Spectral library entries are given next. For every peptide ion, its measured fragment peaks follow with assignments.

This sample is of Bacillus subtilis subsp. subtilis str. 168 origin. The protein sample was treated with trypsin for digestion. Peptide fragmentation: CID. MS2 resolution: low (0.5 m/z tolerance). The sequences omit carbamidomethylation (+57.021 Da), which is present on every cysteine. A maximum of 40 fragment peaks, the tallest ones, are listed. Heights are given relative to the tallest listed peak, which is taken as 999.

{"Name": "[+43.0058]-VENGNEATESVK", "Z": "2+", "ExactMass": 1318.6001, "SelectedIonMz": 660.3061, "mz": [244.14, 249.12, 319.13, 333.25, 443.24, 462.30, 525.00, 563.25, 577.39, 580.90, 589.47, 596.59, 599.45, 616.31, 617.45, 622.26, 628.52, 630.56, 634.41, 639.03, 642.52, 643.37, 651.73, 686.28, 740.46, 764.53, 877.55, 934.42, 946.51, 955.53, 1031.59, 1048.46, 1049.48, 1054.61, 1059.52, 1077.54, 1155.63, 1161.55, 1177.60, 1178.68], "intensity": [79, 58, 66, 83, 97, 107, 128, 140, 70, 496, 714, 57, 108, 66, 345, 68, 296, 221, 140, 790, 432, 371, 999, 82, 98, 61, 61, 168, 71, 212, 58, 118, 136, 185, 165, 152, 95, 59, 67, 72], "label": ["a2", "", "", "y3", "b4", "y4", "y10++", "y5", "", "", "y11++", "", "", "y6-H2O", "", "", "", "", "y6", "", "", "", "precursor-H2O++", "b6", "", "", "y8", "y9", "", "", "y10-NH3", "y10", "", "", "", "", "b11-H2O", "", "y11", ""]}
How sure: 85%